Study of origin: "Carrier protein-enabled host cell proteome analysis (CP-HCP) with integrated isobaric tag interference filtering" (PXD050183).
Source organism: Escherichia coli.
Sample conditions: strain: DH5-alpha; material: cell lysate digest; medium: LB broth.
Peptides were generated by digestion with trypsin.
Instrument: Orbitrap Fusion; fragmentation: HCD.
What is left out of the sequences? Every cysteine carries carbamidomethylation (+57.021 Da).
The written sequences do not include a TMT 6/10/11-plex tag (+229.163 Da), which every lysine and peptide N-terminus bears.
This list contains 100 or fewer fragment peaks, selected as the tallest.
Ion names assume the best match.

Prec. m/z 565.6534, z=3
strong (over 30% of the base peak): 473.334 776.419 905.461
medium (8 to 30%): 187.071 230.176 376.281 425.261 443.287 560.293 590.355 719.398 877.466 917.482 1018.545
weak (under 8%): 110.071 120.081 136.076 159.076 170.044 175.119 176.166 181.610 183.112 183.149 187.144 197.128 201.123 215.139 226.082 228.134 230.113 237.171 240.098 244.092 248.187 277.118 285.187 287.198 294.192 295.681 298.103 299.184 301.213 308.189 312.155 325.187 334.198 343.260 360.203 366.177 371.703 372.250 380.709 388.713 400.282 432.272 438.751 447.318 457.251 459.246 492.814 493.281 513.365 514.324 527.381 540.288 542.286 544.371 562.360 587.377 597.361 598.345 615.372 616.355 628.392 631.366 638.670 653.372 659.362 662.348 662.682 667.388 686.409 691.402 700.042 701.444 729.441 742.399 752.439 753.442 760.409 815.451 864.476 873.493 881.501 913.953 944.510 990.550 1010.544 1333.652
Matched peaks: 175.119 -> y1 +R | 425.261 -> y3 +HL | 540.288 -> y4 +D | 653.372 -> y5 +I | 752.439 -> y6 +V | 343.260 -> b1 +L | 400.282 -> b2 +G | 514.324 -> b3 +N | 615.372 -> b4 +T | 686.409 -> b5 +A | 815.451 -> b6 +E | 597.361 -> b4-H2O | 598.345 -> b4-NH3 | 587.377 -> a4 | 110.071 -> immonium H
Best candidate: LGNTAEQVIDHLR
Chance of being right: 90%
Not ruled out: none in contention
Mods: only the fixed ones
Precursor error: +4.1 ppm
Bond coverage: 11 of 12
Protein match: Universal stress protein E (uspE, P0AAC2)
Species: Escherichia coli
Observed mass: 1693.938 Da
Residues the ladder does not order: H11-L12